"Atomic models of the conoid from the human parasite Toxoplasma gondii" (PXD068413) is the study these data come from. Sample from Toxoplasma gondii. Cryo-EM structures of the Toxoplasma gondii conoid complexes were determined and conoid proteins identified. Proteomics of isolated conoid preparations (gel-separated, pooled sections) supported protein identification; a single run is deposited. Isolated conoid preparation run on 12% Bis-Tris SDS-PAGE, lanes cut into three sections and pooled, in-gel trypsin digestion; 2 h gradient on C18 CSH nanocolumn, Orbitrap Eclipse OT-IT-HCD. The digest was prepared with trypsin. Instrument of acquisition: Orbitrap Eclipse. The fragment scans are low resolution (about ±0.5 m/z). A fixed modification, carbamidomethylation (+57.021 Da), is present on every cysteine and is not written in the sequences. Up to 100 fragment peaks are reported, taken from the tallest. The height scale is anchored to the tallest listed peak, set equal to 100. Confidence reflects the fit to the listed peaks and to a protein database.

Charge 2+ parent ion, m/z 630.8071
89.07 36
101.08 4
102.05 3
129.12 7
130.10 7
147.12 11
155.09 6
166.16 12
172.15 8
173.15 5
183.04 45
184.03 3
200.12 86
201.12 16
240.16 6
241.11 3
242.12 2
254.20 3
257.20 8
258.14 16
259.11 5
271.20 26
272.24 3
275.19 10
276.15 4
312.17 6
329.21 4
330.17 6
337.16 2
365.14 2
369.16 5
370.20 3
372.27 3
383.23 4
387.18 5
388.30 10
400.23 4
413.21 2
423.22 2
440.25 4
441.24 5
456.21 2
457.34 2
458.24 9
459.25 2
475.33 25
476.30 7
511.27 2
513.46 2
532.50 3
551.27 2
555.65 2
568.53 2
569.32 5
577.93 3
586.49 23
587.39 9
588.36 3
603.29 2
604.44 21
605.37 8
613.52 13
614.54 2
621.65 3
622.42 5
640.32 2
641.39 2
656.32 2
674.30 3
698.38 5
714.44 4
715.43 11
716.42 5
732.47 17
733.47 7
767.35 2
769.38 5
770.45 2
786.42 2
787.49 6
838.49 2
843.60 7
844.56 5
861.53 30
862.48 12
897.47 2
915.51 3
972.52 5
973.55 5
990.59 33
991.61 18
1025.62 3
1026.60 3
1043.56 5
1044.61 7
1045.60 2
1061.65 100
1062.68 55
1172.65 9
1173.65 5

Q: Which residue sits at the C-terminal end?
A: K, that is, lysine.

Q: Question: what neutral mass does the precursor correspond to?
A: It is 1259.600 Da, since (m/z − 1.00728) × 2 gives that value.

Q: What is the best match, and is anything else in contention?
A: AQAEEQESLQK
Reliability: 0.99

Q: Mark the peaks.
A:
mz,ion
129.12,y(1)-H2O
147.12,y(1)
172.15,a(2)
183.04,b(2)-NH3
200.12,b(2)
254.20,b(3)-NH3
257.20,y(2)-H2O
258.14,y(2)-NH3
271.20,b(3)
275.19,y(2)
372.27,a(4)
383.23,b(4)-NH3
388.30,y(3)
400.23,b(4)
458.24,y(4)-NH3
459.25,y(4)-NH3 M+1
475.33,y(4)
476.30,y(4) M+1
511.27,b(5)-H2O
586.49,y(10)-H2O++ or y(5)-H2O
604.44,y(5)
605.37,y(5) M+1
640.32,b(6)-NH3
714.44,y(6)-H2O
715.43,y(6)-NH3
716.42,y(6)-NH3 M+1
732.47,y(6)
733.47,y(6) M+1
769.38,b(7)-NH3
770.45,b(7)-NH3 M+1
786.42,b(7)
861.53,y(7)
862.48,y(7) M+1
972.52,y(8)-H2O
990.59,y(8)
991.61,y(8) M+1
1043.56,y(9)-H2O
1044.61,y(9)-NH3
1045.60,y(9)-NH3 M+1
1061.65,y(9)
1062.68,y(9) M+1
1172.65,y(10)-NH3
1173.65,y(10)-NH3 M+1

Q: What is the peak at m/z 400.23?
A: m/z 400.23: b(4), the first 4 residues (AQAE), charge 1+.